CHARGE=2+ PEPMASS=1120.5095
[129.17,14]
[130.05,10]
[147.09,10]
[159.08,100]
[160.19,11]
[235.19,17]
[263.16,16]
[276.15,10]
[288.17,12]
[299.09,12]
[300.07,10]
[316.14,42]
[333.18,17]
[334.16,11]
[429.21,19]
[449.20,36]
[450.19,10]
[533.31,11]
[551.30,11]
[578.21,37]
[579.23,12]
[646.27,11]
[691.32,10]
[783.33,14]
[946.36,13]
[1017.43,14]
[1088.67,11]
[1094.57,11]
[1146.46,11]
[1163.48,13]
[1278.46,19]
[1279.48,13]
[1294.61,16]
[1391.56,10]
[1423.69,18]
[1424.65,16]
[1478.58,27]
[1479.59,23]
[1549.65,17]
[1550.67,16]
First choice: DFWELASLDCYNHLAEWK
Chance of being right: 0.99
Modifications: none
Monoisotopic mass: 2239.0044 Da
Precursor mass error: +0.0 ppm
Backbone bonds with an ion: 13 of 17
Protein: DNA-dependent protein kinase catalytic subunit (PRKDC, P78527)
Organism: Homo sapiens
Residues whose order the peaks leave open: D1-F2, C10-N12, A15-E16
Annotated peaks:
| m/z | ion |
|---|---|
| 147.09 | y1 |
| 159.08 | immonium W |
| 235.19 | a2 |
| 263.16 | b2 |
| 316.14 | y2-NH3 |
| 333.18 | y2 |
| 449.20 | b3 |
| 450.19 | b3 13C |
| 533.31 | y4 |
| 578.21 | b4 |
| 579.23 | b4 13C |
| 646.27 | y5 |
| 691.32 | b5 |
| 783.33 | y6 |
| 1146.46 | y9-NH3 |
| 1163.48 | y9 |
| 1278.46 | y10 |
| 1279.48 | y10 13C |
| 1391.56 | y11 |
| 1478.58 | y12 |
| 1479.59 | y12 13C |
| 1549.65 | y13 |
| 1550.67 | y13 13C |

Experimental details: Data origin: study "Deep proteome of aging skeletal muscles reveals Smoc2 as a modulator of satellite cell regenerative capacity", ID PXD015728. Material from Homo sapiens was analysed. Proteins were digested with trypsin. Mass spectrometer used: Orbitrap Fusion Lumos. Fragments were measured at unit resolution, so match them within 0.5 m/z.